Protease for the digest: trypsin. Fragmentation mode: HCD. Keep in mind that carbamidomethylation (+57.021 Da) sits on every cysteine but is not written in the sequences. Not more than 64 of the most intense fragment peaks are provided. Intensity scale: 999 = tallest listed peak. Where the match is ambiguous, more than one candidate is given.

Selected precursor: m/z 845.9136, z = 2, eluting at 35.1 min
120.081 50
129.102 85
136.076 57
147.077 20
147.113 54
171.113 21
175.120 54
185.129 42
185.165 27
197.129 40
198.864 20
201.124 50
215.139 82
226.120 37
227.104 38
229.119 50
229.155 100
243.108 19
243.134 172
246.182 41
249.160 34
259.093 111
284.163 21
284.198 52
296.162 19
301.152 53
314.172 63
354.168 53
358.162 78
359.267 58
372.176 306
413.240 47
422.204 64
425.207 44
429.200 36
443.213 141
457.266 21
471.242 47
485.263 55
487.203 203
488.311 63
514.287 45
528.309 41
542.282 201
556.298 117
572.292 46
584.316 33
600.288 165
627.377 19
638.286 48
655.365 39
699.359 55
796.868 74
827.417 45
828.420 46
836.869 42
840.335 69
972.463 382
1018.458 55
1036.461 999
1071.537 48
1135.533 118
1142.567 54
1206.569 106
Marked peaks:
129.102: y_1-H2O
147.113: y_1
171.113: AV internal
185.129: IA internal
197.129: VP internal
215.139: a_2
243.134: b_2
259.093: EE internal
284.163: PVS internal
284.198: IAV internal
296.162: EIA-H2O internal
314.172: EIA internal
354.168: b_3-H2O
372.176: b_3
413.240: EIAV internal
422.204: y_3
443.213: EEIA internal
457.266: a_4
485.263: b_4
556.298: b_5
638.286: y_5
655.365: b_6
840.335: y_7
972.463: y_9-CH4SO
1018.458: y_9-H2O
1036.461: y_9
1071.537: y_10-CH4SO
1135.533: y_10
1142.567: y_11-CH4SO
1206.569: y_11
Interpretation: IEEIAVPVSDTDM(+15.99)QK
Match confidence: 0.99
Molecular formula: C71H119N17O28S | Calculated mass: 1689.8131 Da | Matched intensity: 64% | Bond coverage: 9 of 14